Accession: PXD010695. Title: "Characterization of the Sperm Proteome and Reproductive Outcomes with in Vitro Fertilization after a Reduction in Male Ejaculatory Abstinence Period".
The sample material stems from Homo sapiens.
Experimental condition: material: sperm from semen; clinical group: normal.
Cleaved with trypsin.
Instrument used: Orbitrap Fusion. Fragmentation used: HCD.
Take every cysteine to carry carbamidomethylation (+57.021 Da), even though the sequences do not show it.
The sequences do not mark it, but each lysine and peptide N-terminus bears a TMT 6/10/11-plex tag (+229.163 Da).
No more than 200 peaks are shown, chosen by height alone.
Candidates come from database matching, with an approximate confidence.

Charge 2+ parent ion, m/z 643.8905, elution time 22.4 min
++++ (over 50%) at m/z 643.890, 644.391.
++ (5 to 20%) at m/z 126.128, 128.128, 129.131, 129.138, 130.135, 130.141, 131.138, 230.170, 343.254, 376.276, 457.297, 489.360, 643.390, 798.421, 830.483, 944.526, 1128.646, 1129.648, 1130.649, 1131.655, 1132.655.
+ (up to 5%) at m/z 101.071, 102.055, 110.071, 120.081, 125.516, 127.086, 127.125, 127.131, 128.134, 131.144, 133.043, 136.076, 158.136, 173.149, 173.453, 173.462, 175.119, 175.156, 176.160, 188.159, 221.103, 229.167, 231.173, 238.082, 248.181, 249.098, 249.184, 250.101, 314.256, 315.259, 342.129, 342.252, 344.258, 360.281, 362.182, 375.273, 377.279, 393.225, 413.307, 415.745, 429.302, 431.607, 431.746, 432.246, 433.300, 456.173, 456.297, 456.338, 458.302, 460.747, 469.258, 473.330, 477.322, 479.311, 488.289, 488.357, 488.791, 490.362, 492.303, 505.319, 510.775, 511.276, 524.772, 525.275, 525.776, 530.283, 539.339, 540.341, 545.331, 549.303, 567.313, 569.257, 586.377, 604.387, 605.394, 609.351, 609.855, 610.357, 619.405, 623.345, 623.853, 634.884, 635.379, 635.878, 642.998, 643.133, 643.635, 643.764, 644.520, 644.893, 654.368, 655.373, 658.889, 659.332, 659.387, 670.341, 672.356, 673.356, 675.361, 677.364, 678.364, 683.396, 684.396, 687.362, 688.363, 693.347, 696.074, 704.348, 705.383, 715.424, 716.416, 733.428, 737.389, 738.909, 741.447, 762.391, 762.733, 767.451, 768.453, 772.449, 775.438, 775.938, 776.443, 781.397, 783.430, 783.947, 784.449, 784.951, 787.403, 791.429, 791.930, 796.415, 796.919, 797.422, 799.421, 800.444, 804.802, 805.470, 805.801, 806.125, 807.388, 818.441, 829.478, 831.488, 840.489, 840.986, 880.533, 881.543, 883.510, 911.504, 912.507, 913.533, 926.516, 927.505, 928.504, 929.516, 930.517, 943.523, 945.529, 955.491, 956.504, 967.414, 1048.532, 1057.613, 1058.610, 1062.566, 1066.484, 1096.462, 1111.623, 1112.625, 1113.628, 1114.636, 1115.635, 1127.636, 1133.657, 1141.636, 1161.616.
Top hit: LNPEDIK
How sure: confident
Cleavages seen: 6 of 6
From protein: ATP-citrate synthase (ACLY, P53396)
Position in protein: 160-166
Species: Homo sapiens
Peaks accounted for: y1 at 376.276, y2 at 489.360, y3 at 604.387, y4 at 733.428, y5 at 830.483, y5^2+ at 415.745, y6 at 944.526, b1 at 343.254, b2 at 457.297, b4 at 683.396, b5 at 798.421, b6 at 911.504, y3-H2O at 586.377, y4-H2O at 715.424, y6-H2O at 926.516, y6-NH3 at 927.505, b5-NH3 at 781.397, a1 at 315.259, a2 at 429.302, a6 at 883.510, precursor-H2O^2+ at 634.884, precursor-NH3^2+ at 635.379, precursor^2+ at 643.890, internal-PED at 342.129, internal-NPED at 456.173, immonium E at 102.055, cleaved tag at 230.170, reporter at 126.128, reporter at 127.125, reporter at 127.131, reporter at 128.128, reporter at 128.134, reporter at 129.131, reporter at 129.138, reporter at 130.135, reporter at 130.141, reporter at 131.138, reporter at 131.144, cleaved tag M+1 at 231.173, b1 M+1 at 344.258, y1 M+1 at 377.279, b2 M+1 at 458.302, y2 M+1 at 490.362, y3 M+1 at 605.394, precursor-NH3^2+ M+1 at 635.878, precursor^2+ M+1 at 644.391, precursor^2+ M+2 at 644.893, b4 M+1 at 684.396, b5 M+1 at 799.421, y5 M+1 at 831.488, b6 M+1 at 912.507, y6-NH3 M+1 at 928.504, y6 M+1 at 945.529